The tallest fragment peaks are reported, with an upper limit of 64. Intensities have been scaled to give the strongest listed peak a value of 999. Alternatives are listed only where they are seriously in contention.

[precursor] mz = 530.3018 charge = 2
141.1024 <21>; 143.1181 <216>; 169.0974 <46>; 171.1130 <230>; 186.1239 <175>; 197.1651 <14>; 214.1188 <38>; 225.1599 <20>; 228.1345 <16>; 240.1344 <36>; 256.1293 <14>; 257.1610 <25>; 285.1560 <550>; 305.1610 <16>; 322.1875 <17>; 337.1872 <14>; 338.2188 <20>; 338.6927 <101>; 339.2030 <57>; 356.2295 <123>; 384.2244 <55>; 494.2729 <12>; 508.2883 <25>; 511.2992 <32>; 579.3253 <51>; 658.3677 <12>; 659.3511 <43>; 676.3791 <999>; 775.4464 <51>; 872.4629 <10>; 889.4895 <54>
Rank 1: GLNVPASVRF [99%]
Mods: none; Formula: C48H78N14O13; Share of listed intensity explained: 94%; Backbone bonds with an ion: 6 of 9; Source protein: Cytochrome b-c1 complex subunit Rieske, mitochondrial (Uqcrfs1, Q9CR68); Location: 69-78; Observed mass: 1058.589 Da; Residues whose order the peaks leave open: G1-L2, S7-V8, R9-F10
Labelled peaks: {"141.1024": "internal PA-28", "143.1181": "a2", "169.0974": "internal PA", "171.1130": "b2", "186.1239": "internal NV-28", "214.1188": "internal NV", "228.1345": "internal LN", "256.1293": "internal PAS", "257.1610": "a3", "285.1560": "b3", "305.1610": "y2-17", "322.1875": "y2", "338.6927": "y6(2+)", "356.2295": "a4", "384.2244": "b4", "508.2883": "y4", "511.2992": "internal PASVR", "579.3253": "y5", "658.3677": "y6-18", "659.3511": "y6-17", "676.3791": "y6", "775.4464": "y7", "872.4629": "y8-17", "889.4895": "y8"}

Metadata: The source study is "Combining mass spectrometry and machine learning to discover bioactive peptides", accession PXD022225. The sample under study is from Mus musculus. Peptidome map of seven metabolically active mouse tissues (liver, muscle, ileum, brain, pancreas, epididymal and subcutaneous fat) from four diabetes-research mouse groups: leptin receptor-deficient db/db versus db/+ on C57BL/KS, and C57BL/6J on low-fat versus high-fat diet, with 12 animals per group. The data were used to train a machine learning model that ranks candidate bioactive peptides, some of which were then tested for function. Note that the peptides were measured with no protease digestion. The peptide ions were fragmented by HCD.